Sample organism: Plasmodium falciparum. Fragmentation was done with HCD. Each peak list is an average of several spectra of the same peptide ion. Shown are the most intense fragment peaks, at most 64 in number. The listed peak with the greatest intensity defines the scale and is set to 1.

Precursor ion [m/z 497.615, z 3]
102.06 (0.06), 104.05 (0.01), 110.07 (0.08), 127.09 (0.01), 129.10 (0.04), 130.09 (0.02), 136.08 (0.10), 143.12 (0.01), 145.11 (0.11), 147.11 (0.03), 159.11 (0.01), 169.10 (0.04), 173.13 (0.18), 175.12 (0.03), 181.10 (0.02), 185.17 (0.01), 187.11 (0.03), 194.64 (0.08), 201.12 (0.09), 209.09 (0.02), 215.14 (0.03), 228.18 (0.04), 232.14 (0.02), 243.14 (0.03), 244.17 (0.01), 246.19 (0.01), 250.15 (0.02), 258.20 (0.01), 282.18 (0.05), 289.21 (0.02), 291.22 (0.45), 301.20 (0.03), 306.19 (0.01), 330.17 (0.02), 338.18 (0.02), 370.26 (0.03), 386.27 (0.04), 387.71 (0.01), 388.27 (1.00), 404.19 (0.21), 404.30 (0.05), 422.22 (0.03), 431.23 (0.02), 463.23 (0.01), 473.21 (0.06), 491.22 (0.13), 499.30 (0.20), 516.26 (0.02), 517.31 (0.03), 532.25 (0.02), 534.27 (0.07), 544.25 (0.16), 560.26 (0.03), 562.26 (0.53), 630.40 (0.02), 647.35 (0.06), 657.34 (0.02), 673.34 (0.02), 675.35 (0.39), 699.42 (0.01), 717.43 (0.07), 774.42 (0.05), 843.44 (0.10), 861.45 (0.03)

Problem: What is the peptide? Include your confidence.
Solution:
1. (itraq4)-SGDSALVSLEPK(itraq4) (99%)

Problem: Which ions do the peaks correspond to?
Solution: 291.22 y1; 388.27 y2; 194.64 y2²⁺; 517.31 y3; 630.40 y4; 717.43 y5; 232.14 b1; 404.19 b3; 491.22 b4; 562.26 b5; 675.35 b6; 774.42 b7; 861.45 b8; 370.26 y2-H2O; 499.30 y3-H2O; 250.15 y3-H2O²⁺; 699.42 y5-H2O; 473.21 b4-H2O; 544.25 b5-H2O; 657.34 b6-H2O; 843.44 b8-H2O; 463.23 a4; 534.27 a5; 647.35 a6; 159.11 int(VS-CO); 169.10 int(VS-H2O); 173.13 int(SL-CO); 187.11 int(VS); 201.12 int(SL); 215.14 int(LE-CO); 243.14 int(LE); 330.17 int(SLE); 102.06 immonium E; 145.11 whole tag